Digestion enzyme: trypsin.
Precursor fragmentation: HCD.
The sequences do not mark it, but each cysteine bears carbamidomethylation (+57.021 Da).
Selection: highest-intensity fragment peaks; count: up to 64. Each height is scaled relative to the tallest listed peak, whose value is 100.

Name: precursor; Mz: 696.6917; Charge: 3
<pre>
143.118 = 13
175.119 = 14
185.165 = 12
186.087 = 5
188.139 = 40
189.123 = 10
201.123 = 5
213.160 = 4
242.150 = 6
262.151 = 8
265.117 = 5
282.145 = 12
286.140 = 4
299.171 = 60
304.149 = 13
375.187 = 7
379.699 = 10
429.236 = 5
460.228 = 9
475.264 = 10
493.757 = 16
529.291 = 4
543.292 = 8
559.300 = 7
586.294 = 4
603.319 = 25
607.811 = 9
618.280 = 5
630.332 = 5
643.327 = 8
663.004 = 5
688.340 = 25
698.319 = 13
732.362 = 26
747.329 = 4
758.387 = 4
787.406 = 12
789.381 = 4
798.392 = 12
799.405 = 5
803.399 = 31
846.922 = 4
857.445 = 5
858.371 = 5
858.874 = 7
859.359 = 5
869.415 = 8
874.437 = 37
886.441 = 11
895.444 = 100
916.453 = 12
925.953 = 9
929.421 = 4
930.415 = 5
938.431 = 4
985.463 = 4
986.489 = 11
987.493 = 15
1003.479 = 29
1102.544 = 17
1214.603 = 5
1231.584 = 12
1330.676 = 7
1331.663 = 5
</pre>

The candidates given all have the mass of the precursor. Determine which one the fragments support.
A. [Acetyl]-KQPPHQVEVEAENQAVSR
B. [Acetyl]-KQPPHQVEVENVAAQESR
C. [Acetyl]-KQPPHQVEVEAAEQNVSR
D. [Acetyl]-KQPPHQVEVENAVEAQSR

[Acetyl]-KQPPHQVEVEAAEQNVSR, option C.

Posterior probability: 90%
Peak identities: a1 143.118, y1 175.119, y2 262.151, b2-NH3 282.145, b2 299.171, b6^2 379.699, b7^2 429.236, internal QPPH 460.228, y4 475.264, b8^2 493.757, b9^2 543.292, internal PPHQV 559.300, y5-NH3 586.294, y5 603.319, b10^2 607.811, b5 630.332, b11^2 643.327, internal PPHQVE 688.340, y6 732.362, b6 758.387, y14-H2O^2 789.381, y14^2 798.392, y7 803.399, y15^2 846.922, y8 874.437, y16-H2O^2 886.441, y16^2 895.444, y9-H2O 985.463, b8 986.489, y9 1003.479, y10 1102.544, b10 1214.603, y11 1231.584, y12 1330.676